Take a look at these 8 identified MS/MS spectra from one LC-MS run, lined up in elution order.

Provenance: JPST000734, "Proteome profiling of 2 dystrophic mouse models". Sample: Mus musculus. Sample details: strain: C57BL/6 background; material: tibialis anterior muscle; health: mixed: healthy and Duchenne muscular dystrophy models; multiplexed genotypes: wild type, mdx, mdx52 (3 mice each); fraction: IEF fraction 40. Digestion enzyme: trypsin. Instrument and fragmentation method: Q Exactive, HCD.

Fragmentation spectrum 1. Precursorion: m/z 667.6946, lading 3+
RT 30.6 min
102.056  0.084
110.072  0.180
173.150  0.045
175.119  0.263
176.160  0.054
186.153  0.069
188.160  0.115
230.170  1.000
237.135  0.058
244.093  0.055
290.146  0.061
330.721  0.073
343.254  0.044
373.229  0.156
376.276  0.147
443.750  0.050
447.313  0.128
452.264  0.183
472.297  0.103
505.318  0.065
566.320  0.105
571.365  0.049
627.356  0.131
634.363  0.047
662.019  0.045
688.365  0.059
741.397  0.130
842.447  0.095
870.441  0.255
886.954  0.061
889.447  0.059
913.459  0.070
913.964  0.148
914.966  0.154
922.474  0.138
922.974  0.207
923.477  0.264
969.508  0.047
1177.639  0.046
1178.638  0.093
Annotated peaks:
m/z 175.119: y1 +R
m/z 330.721: y3 2+ +QK[TMT6plex]
m/z 452.264: y5 2+ +NE
m/z 566.320: y7 2+ +VE
m/z 627.356: b5
m/z 741.397: b6 +N
m/z 870.441: b7 +E
m/z 969.508: b8 +V
m/z 913.964: b13 2+
m/z 443.750: y5-NH3 2+
m/z 662.019: precursor-NH3 3+
m/z 102.056: imm E
m/z 230.170: tag ion
Peptide matches:
- VRELENEVENEQK[TMT6plex]R	0.98

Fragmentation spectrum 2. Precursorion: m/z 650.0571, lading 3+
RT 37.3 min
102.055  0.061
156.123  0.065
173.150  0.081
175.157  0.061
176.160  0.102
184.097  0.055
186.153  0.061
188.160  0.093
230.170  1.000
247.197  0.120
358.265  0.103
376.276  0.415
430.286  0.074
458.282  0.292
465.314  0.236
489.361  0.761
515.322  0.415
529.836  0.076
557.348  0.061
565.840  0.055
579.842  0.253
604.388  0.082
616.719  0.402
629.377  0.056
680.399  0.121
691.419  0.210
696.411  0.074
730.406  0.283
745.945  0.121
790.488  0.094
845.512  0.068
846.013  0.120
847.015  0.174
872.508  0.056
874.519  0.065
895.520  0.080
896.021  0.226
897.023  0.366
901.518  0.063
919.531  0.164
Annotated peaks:
m/z 376.276: y1 +K[TMT6plex]
m/z 489.361: y2 +L
m/z 604.388: y3 +D
m/z 691.419: y4 +S
m/z 790.488: y5 +V
m/z 919.531: y6 +E
m/z 696.411: y8 2+ +K[TMT6plex]D
m/z 745.945: y9 2+ +V
m/z 458.282: b1 +[TMT6plex]-K[Succinyl]
m/z 557.348: b2 +V
m/z 515.322: b4 2+ +K[TMT6plex]D
m/z 579.842: b5 2+ +E
m/z 629.377: b6 2+ +V
m/z 730.406: b8 2+ +SD
m/z 358.265: y1-H2O
m/z 901.518: y6-H2O
m/z 430.286: a1
m/z 102.055: imm E
m/z 230.170: tag ion
Peptide matches:
- [TMT6plex]-K[Succinyl]VK[TMT6plex]DEVSDLK[TMT6plex]	0.90

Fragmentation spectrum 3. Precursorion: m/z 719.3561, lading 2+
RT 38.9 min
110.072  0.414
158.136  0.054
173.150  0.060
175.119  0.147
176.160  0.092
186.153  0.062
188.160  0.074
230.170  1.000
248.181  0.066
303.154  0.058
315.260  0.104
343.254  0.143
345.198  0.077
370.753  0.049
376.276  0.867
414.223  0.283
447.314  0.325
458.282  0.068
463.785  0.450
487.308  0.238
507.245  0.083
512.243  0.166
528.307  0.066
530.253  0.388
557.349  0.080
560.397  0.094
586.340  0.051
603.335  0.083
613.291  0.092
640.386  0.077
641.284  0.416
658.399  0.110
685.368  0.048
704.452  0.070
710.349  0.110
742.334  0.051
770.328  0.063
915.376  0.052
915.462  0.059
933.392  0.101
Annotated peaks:
m/z 376.276: y1 +K[TMT6plex]
m/z 343.254: b1 +[TMT6plex]-L
m/z 641.284: b3 +ME[Cation:Ca]
m/z 770.328: b4 +E
m/z 933.392: b5 +Y
m/z 487.308: y2-H2O
m/z 915.376: b5-H2O
m/z 315.260: a1
m/z 613.291: a3
m/z 742.334: a4
m/z 710.349: precursor-H2O 2+
m/z 230.170: tag ion
Peptide matches:
- [TMT6plex]-LMEEYEK[TMT6plex] and a calcium ion in place of two protons (+37.947 Da), position not fixed by the fragments	0.90

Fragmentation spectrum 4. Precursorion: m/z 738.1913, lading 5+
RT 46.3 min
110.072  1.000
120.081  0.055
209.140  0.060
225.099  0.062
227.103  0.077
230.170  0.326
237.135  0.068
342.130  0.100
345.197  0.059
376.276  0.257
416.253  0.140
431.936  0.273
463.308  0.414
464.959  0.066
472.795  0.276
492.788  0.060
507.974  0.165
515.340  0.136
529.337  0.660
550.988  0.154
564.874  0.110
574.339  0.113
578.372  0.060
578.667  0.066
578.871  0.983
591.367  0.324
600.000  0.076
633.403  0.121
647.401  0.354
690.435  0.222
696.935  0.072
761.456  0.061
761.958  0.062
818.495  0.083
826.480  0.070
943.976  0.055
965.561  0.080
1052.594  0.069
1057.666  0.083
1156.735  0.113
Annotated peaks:
m/z 376.276: y1 +K[TMT6plex]
m/z 463.308: y2 +S
m/z 591.367: y3 +Q
m/z 690.435: y4 +V
m/z 818.495: y5 +Q
m/z 965.561: y6 +F
m/z 1052.594: y7 +S
m/z 943.976: y14 2+
m/z 345.197: b1 +[TMT6plex]-D
m/z 416.253: b3 2+ +K[TMT6plex]E
m/z 472.795: b4 2+ +L
m/z 1057.666: b5 +L
m/z 529.337: b5 2+
m/z 1156.735: b6 +V
m/z 578.871: b6 2+
m/z 647.401: b7 2+ +H
m/z 431.936: b7 3+
m/z 696.935: b8 2+ +V
m/z 464.959: b8 3+
m/z 761.456: b9 2+ +E
m/z 507.974: b9 3+
m/z 550.988: b10 3+ +E
m/z 600.000: b11 3+ +M[Oxidation]
m/z 574.339: y3-NH3
m/z 209.140: internal VH-CO
m/z 225.099: internal HS
m/z 227.103: internal PE
m/z 237.135: internal VH
m/z 342.130: internal PED
m/z 110.072: imm H
m/z 120.081: imm F
m/z 230.170: tag ion
m/z 761.958: b9 2+ 13C
Peptide matches:
- [TMT6plex]-DK[TMT6plex]ELLVHVEEM[Oxidation]PEDQLDHSFQVQSK[TMT6plex] picked at isotope +3	0.95

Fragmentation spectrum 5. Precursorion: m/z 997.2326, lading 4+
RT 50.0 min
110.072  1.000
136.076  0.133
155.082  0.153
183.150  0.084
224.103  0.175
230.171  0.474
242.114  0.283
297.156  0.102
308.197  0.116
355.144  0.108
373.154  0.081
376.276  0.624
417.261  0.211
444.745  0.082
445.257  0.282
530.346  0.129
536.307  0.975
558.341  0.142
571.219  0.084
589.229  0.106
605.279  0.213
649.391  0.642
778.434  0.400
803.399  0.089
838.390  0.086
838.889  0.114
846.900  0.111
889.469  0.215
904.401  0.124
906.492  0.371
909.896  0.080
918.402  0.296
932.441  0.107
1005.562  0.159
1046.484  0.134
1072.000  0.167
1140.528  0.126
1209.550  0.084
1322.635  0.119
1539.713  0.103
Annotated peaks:
m/z 376.276: y1 +K[TMT6plex]
m/z 536.307: y2 +C[Carbamidomethyl]
m/z 649.391: y3 +L
m/z 778.434: y4 +E
m/z 906.492: y5 +Q
m/z 1005.562: y6 +V
m/z 803.399: b4
m/z 932.441: b5 +E
m/z 1046.484: b6 +N
m/z 1209.550: b7 +Y
m/z 605.279: b7 2+
m/z 1322.635: b8 +L
m/z 838.390: b11 2+ +SEH
m/z 918.402: b12 2+ +C[Carbamidomethyl]
m/z 1072.000: b15 2+ +PPL
m/z 1140.528: b16 2+ +H
m/z 889.469: y5-NH3
m/z 444.745: y5-H2O 2+
m/z 909.896: b12-NH3 2+
m/z 155.082: internal PG
m/z 224.103: internal PGS-H2O
m/z 242.114: internal PGS
m/z 308.197: internal PPL
m/z 355.144: internal C[Carbamidomethyl]PP
m/z 373.154: internal PGSM
m/z 445.257: internal PPLH
m/z 558.341: internal PPLHI
m/z 589.229: internal PGSMSE
m/z 110.072: imm H
m/z 136.076: imm Y
m/z 230.171: tag ion
m/z 838.889: b11 2+ 13C
Peptide matches:
- [TMT6plex]-ESEK[Succinyl]ENYLSEHC[Carbamidomethyl]PPLHIPGSMSEVQELC[Carbamidomethyl]K[TMT6plex]	0.85
- other	0.15

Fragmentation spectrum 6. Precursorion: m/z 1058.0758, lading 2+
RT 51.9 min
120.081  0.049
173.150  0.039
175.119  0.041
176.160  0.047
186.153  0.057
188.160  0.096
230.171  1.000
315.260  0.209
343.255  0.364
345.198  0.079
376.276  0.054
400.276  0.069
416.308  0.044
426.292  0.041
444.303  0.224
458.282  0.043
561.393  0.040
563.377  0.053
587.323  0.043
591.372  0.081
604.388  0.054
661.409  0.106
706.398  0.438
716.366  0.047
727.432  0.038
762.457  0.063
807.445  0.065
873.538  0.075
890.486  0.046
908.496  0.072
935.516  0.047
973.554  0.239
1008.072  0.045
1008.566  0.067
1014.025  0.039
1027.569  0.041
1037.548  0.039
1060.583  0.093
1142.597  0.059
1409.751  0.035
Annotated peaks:
m/z 376.276: y1 +K[TMT6plex]
m/z 604.388: y2 +K[Succinyl]
m/z 661.409: y3 +G
m/z 762.457: y4 +T
m/z 973.554: y6 +PN
m/z 1060.583: y7 +S
m/z 1409.751: y10 +TTF
m/z 343.255: b1 +[TMT6plex]-L
m/z 444.303: b2 +T
m/z 591.372: b3 +F
m/z 706.398: b4 +D
m/z 807.445: b5 +T
m/z 908.496: b6 +T
m/z 1142.597: b8 +FS
m/z 426.292: b2-H2O
m/z 890.486: b6-H2O
m/z 1037.548: b7-H2O
m/z 315.260: a1
m/z 416.308: a2
m/z 563.377: a3
m/z 120.081: imm F
m/z 230.171: tag ion
Peptide matches:
- [TMT6plex]-LTFDTTFSPNTGK[Succinyl]K[TMT6plex]	0.90

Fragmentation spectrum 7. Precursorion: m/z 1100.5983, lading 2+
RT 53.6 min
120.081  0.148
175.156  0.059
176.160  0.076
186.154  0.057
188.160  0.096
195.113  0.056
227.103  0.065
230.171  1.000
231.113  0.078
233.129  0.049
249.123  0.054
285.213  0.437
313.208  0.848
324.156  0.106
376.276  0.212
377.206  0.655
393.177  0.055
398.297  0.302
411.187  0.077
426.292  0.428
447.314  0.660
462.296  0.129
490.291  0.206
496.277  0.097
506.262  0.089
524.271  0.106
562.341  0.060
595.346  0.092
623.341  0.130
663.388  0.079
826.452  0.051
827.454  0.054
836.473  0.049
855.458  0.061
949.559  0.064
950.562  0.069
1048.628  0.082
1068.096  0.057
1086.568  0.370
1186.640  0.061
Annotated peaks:
m/z 376.276: y1 +K[TMT6plex]
m/z 447.314: y2 +A
m/z 562.341: y3 +D
m/z 663.388: y4 +T
m/z 826.452: y5 +Y
m/z 1086.568: y7 +PY
m/z 377.206: b1 +[TMT6plex]-M[Oxidation]
m/z 490.291: b2 +L
m/z 426.292: b2-CH4SO
m/z 836.473: b6-CH4SO
m/z 949.559: b7-CH4SO
m/z 1048.628: b8-CH4SO
m/z 462.296: a2
m/z 324.156: internal PPE
m/z 411.187: internal PPES
m/z 524.271: internal PPESL
m/z 623.341: internal PPESLV
m/z 230.171: tag ion
m/z 827.454: y5 13C
m/z 950.562: b7-CH4SO 13C
Peptide matches:
- [TMT6plex]-M[Oxidation]LPPESLVPYYTDAK[TMT6plex] picked at isotope +2	0.99

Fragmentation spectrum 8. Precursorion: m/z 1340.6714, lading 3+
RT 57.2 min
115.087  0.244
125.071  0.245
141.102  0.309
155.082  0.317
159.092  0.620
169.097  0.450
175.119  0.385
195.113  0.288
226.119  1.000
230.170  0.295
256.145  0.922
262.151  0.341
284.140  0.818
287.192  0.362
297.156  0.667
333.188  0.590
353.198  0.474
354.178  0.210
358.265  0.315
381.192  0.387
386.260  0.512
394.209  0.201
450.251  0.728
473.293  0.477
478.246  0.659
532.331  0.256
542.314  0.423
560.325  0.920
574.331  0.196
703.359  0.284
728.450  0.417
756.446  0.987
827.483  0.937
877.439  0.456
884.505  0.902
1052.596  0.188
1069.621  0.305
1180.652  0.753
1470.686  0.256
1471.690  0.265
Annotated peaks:
m/z 175.119: y1 +R
m/z 262.151: y2 +S
m/z 333.188: y3 +A
m/z 574.331: y5 +QI
m/z 877.439: y8 +SSE
m/z 1470.686: y13
m/z 287.192: b1 +[TMT6plex]-G
m/z 386.260: b2 +V
m/z 473.293: b3 +S
m/z 560.325: b4 +S
m/z 756.446: b6 +PV
m/z 827.483: b7 +A
m/z 884.505: b8 +G
m/z 1052.596: b10 +PA
m/z 1180.652: b11 +Q
m/z 542.314: b4-H2O
m/z 358.265: a2
m/z 532.331: a4
m/z 728.450: a6
m/z 141.102: internal PA-CO
m/z 155.082: internal GP
m/z 169.097: internal PA
m/z 195.113: internal PP
m/z 226.119: internal QP
m/z 256.145: internal PW-CO
m/z 284.140: internal PW
m/z 297.156: internal PAQ
m/z 354.178: internal GPAQ
m/z 381.192: internal PPW
m/z 394.209: internal PAQP
m/z 478.246: internal PPPW
m/z 703.359: internal PPPWPQ
m/z 159.092: imm W
m/z 230.170: tag ion
m/z 1471.690: y13 13C
Peptide matches:
- [TMT6plex]-GVSSPVAGPAQPPPWPQPAPWSQPAFYDSSEQIASR picked at isotope +1	0.90